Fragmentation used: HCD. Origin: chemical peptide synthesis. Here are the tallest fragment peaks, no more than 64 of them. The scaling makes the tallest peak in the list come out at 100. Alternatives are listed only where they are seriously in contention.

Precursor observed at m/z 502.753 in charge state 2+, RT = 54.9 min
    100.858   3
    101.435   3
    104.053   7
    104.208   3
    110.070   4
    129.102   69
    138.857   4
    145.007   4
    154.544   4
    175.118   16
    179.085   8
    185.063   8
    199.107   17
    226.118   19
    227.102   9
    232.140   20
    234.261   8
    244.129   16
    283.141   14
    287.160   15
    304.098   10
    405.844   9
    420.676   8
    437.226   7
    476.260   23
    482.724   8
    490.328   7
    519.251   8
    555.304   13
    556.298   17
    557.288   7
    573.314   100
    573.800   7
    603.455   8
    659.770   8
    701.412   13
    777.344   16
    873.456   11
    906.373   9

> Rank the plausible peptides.
MGDKPPGFR
Match confidence: confident
Other possibilities: nothing close

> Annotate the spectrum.
* 104.053 = imm(M)
* 175.118 = y1
* 244.129 = internal DK
* 287.160 = y5^2
* 304.098 = b3
* 437.226 = y8^2
* 476.260 = y4
* 573.314 = y5
* 701.412 = y6
* 873.456 = y8

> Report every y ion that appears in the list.
y1, y4, y5, y6 and y8.